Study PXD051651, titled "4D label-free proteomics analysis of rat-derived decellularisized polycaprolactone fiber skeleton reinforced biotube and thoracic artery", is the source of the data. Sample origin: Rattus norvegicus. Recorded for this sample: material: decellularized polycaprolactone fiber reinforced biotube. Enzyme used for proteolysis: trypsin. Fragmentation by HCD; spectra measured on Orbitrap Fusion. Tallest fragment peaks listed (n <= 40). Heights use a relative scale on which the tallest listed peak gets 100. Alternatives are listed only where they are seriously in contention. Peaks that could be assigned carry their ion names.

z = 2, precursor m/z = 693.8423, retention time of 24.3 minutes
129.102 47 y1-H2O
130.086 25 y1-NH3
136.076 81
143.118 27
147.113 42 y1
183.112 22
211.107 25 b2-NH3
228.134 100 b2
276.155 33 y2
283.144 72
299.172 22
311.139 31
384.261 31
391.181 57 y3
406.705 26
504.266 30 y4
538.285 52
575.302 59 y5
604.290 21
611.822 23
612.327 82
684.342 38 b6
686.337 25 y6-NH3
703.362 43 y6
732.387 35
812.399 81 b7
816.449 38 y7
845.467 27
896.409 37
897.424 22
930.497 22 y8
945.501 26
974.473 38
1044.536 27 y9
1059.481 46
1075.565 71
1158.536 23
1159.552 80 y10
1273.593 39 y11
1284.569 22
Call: INDNNLQAIDEK (fairly high)
Mods: none
Elemental formula: C57H95N17O23
Theoretical neutral mass: 1385.6787 Da
Precursor mass error: -6.2 ppm
Share of listed intensity explained: 49%
Taxon: Rattus norvegicus
Measured neutral mass: 1385.670 Da
Order taken from the database: none